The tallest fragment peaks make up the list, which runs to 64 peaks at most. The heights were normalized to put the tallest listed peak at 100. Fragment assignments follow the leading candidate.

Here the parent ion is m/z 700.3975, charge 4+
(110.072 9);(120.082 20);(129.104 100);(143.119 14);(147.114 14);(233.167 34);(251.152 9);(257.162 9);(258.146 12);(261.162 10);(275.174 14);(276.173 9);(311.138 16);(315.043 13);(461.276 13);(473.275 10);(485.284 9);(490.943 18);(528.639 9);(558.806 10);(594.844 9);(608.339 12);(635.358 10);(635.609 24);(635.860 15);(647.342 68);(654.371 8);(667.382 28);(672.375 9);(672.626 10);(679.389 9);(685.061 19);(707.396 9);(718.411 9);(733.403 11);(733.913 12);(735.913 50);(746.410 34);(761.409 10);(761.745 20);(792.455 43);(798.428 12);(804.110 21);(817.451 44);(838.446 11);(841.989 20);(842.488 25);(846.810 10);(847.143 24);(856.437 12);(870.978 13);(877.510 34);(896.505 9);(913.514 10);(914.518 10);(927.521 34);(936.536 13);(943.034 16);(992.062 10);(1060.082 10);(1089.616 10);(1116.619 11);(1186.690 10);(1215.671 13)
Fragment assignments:
m/z 147.114: y1
m/z 275.174: y2
m/z 461.276: y4
m/z 647.342: y6
m/z 746.410: y7
m/z 817.451: y8
m/z 473.275: y9 2+
m/z 1186.690: y12
m/z 667.382: y13 2+
m/z 735.913: y14 2+
m/z 490.943: y14 3+
m/z 792.455: y15 2+
m/z 528.639: y15 3+
m/z 841.989: y16 2+
m/z 877.510: y17 2+
m/z 943.034: y18 2+
m/z 1060.082: y20 2+
m/z 761.409: y21 3+
m/z 804.110: y22 3+
m/z 846.810: y23 3+
m/z 635.358: y23 4+
m/z 261.162: b2
m/z 914.518: b7
m/z 558.806: b9 2+
m/z 1215.671: b10
m/z 608.339: b10 2+
m/z 870.978: b15 2+
m/z 927.521: b16 2+
m/z 685.061: b18 3+
m/z 129.104: y1-H2O
m/z 257.162: y2-H2O
m/z 258.146: y2-NH3
m/z 896.505: b7-H2O
m/z 798.428: b13-NH3 2+
m/z 233.167: a2
m/z 251.152: internal IH
m/z 276.173: internal FK
m/z 110.072: imm H
m/z 120.082: imm F
m/z 635.609: y23 4+ isotope
m/z 635.860: y23 4+ 2nd isotope
m/z 761.745: y21 3+ isotope
m/z 842.488: y16 2+ isotope
m/z 847.143: y23 3+ isotope
Best match: LFKKYSFMAVIHFAGLKAVGESVQK
P(correct): 99%
Could also be: none
Mods: none | Chemical formula: C133H208N32O32S | Calculated mass: 2797.5353 Da | Precursor error: +9.1 ppm | Explained intensity: 81% | Protein: UDP-glucose 4-epimerase (GALE, Q14376) | Location: 76-100 | Residues the ladder does not order: L1-F2, S6-F7, A14-G15, G20-E21, S22-V23

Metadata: Organism(s): Homo sapiens. enzyme=trypsin. Fragmented by HCD.